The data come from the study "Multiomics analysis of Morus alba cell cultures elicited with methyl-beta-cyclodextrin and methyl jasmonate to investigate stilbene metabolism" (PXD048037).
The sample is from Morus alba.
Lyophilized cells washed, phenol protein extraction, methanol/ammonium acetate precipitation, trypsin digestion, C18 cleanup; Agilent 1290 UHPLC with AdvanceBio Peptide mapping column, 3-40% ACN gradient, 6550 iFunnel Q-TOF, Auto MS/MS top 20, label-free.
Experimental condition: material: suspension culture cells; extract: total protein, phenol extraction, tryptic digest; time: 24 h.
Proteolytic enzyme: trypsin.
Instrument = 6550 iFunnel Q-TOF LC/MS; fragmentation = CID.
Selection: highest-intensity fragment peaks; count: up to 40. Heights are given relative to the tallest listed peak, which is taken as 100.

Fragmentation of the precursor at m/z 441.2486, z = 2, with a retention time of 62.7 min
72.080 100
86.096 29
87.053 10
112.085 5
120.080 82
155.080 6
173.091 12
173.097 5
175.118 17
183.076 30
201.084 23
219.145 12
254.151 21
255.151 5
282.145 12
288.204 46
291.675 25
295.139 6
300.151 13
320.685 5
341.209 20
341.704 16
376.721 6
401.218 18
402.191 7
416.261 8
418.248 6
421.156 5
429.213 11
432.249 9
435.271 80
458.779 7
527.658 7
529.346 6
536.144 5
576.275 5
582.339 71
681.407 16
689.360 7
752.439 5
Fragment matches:
72.080 immonium V
86.096 immonium L/I
120.080 immonium F
173.091 a2
175.118 y1
183.076 b2-18
201.084 b2
282.145 b3-18
288.204 y2
291.675 y4^2+
300.151 b3
341.209 y5^2+
376.721 y6^2+
418.248 y3-17
429.213 b4-18
432.249 parent-18^2+
435.271 y3
576.275 b5-18
582.339 y4
681.407 y5
689.360 b6-18
752.439 y6
Likeliest peptide: EAVFFLR, 99%
Elemental formula: C43H64N10O10 | Theoretical neutral mass: 880.4807 Da | Share of listed intensity explained: 80% | Cleavages seen: 6 of 6 | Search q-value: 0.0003 | From protein: dihydrolipoyllysine-residue succinyltransferase (L484_011938, W9R4B7) | Observed mass: 880.483 Da